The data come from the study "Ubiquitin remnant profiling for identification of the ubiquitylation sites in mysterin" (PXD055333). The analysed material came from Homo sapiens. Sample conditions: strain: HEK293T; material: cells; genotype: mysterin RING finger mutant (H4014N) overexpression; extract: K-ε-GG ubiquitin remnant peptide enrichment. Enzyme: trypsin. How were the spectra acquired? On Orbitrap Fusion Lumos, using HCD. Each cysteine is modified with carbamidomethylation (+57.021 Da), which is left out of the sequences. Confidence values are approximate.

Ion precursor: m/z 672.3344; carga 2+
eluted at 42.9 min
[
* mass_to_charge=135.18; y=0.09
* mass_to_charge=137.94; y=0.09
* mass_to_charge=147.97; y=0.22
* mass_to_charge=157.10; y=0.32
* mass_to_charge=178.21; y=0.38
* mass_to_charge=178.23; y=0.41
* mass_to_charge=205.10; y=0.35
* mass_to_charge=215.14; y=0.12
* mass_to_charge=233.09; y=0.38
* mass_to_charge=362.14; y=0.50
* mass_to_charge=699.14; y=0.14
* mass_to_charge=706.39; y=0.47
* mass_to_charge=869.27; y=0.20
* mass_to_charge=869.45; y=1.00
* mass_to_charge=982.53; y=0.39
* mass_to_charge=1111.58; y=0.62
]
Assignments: 205.10 (a2) | 233.09 (b2) | 362.14 (b3) | 706.39 (y5) | 869.45 (y6) | 982.53 (y7) | 1111.58 (y8)
Possible identities:
  TMEIYSK[GG]TTR, probability 0.90
Modified residues: a diglycine remnant of ubiquitin on K7 | Calculated mass: 1342.6551 Da | Intensity explained: 65% | Bonds covered: 4 of 9 | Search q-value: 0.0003 | Protein's organism: Homo sapiens | Residues the ladder does not order: T1-M2, S6-R10